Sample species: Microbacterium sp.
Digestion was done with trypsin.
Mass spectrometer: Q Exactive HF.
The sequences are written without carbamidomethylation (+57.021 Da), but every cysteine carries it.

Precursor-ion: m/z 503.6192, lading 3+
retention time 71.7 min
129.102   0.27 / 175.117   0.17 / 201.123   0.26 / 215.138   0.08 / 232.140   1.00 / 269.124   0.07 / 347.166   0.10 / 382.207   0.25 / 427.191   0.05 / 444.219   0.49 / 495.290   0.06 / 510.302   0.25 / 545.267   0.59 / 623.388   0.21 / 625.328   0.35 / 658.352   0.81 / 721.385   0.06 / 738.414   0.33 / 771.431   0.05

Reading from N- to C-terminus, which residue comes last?
Residue: arginine (R).

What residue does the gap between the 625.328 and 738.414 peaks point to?
The observed gap, 113.086, agrees with the residue mass of leucine or isoleucine (L/I), 113.084.

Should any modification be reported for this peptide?
No, there is none to report.

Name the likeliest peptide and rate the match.
DIKPGNLLITPDGR (99%)

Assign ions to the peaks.
175.12 y1 | 232.14 y2 | 347.17 y3 | 444.22 y4 | 545.27 y5 | 658.35 y6 | 771.43 y7 | 625.33 b6 | 738.41 b7 | 427.19 y4-NH3 | 721.39 b7-NH3 | 201.12 a2 | 215.14 int. IT | 269.12 int. PGN | 382.21 int. PGNL | 495.29 int. PGNLL

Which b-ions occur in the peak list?
b6 and b7.

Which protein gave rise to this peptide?
non-specific serine/threonine protein kinase (DC432_03965, A0A2T7WVB1, Microbacterium testaceum), residues 136 to 149; it is shared, with other genes numbering 6.

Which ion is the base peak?
That peak, m/z 232.140, is y2: the last 2 residues (GR), charge 1+.

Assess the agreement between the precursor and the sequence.
The m/z should be 503.6192 in theory, so the error is 0.0 ppm.